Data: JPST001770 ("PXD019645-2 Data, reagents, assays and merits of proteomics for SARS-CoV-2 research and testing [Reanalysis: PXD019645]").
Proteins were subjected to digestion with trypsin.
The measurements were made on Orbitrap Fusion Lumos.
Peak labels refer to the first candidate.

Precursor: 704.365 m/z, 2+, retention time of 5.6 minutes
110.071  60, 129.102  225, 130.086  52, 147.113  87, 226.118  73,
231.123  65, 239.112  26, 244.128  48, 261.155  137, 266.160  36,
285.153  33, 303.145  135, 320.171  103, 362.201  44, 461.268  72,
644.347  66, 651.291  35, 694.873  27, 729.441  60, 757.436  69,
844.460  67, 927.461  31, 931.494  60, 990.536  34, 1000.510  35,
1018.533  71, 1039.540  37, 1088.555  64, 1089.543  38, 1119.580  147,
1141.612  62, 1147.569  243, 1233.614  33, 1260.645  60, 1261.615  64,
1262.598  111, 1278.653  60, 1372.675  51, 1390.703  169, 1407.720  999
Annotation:
129.10 y1-H2O
130.09 y1-NH3
147.11 y1
244.13 y2-NH3
261.16 y2
362.20 b3
844.46 b7
931.49 b8
990.54 a9
1000.51 b9-H2O
1018.53 b9
1119.58 a10
1147.57 b10
1233.61 a11
1261.62 b11
1407.72 precursor
Putative peptide: LTFRTQPSSENK (high, 98%)
Mods: none | Monoisotopic mass: 1406.7154 Da | Share of listed intensity explained: 60% | Bonds covered: 6 of 11 | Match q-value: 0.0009